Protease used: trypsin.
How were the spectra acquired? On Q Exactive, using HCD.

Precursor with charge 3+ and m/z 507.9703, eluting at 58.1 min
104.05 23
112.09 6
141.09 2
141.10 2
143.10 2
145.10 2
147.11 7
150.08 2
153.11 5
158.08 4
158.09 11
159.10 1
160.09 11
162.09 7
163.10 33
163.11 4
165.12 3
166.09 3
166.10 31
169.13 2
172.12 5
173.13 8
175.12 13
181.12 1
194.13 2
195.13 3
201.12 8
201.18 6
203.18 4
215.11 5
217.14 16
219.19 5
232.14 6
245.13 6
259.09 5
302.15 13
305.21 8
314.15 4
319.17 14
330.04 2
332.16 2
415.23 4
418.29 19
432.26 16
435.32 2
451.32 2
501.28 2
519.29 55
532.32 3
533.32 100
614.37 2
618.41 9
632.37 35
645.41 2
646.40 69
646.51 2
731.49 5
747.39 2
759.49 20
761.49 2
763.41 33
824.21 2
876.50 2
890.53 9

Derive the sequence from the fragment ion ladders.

From precursor m/z 507.9703 and charge 3+, the neutral mass comes to 1520.889 Da.

y ladder from the C-terminus, baseline water + proton = 19.018:
y1 175.12: +156.10 = R
y2 232.14: +57.02 = G
y3 319.17: +87.03 = S
y4 432.26: +113.09 = L/I
y5 519.29: +87.03 = S
y6 632.37: +113.08 = L/I
y7 763.41: +131.04 = M
y8 876.50: +113.09 = L/I
Mass difference, last y ion to MH+: 645.40 = unidentified residues

Series: b; read from: N-terminus; start: a proton (1.007):
b1 418.29: +417.28 = L/I with the terminal +304.21
b2 533.32: +115.03 = D
b3 646.40: +113.08 = L/I
b4 759.49: +113.09 = L/I
b5 890.53: +131.04 = M

The peptide matched here is (+304.21)-LDLIMLSLSGR; its mass is calculated as 1520.890 Da. The ladders do not distinguish L from I.

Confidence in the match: 0.99
Labelled peaks:
104.05: imm. M
112.09: imm. R-NH3
158.09: y1-NH3
160.09: y3++
173.13: int(LS-CO)
175.12: y1
201.12: int(LS)
215.11: y2-NH3
217.14: int(IM-CO)
232.14: y2
245.13: int(IM)
302.15: y3-NH3
314.15: int(MLS-H2O)
319.17: y3
332.16: int(MLS)
415.23: y4-NH3
418.29: b1
432.26: y4
501.28: y5-H2O
519.29: y5
533.32: b2
614.37: y6-H2O
618.41: a3
632.37: y6
646.40: b3
731.49: a4
759.49: b4
763.41: y7
876.50: y8
890.53: b5